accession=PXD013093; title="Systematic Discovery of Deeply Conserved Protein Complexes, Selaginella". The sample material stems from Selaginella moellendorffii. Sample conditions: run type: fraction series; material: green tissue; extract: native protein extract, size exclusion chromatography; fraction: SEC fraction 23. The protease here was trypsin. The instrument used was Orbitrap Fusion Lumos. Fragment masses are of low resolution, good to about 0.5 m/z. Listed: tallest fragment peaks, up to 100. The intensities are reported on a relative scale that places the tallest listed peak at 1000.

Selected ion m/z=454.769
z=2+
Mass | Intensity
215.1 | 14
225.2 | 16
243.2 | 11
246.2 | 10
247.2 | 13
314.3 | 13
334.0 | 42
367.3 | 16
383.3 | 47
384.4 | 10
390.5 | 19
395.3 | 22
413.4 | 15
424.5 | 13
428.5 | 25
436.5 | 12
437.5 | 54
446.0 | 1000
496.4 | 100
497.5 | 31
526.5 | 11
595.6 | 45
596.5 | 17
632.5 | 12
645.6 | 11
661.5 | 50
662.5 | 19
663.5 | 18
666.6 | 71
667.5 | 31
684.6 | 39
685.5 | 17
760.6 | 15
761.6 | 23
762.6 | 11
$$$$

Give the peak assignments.
383.3 is y3 +HAR, 496.4 is y4 +L, 595.6 is y5 +V, 666.6 is y6 +A, 334.0 is y6 2+, 761.6 is y7-H2O, 395.3 is b4-H2O, 446.0 is precursor-H2O 2+, 384.4 is y3 isotope, 497.5 is y4 isotope, 596.5 is y5 isotope, 667.5 is y6 isotope

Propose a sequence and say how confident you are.
1. ELAVLHAR [99%]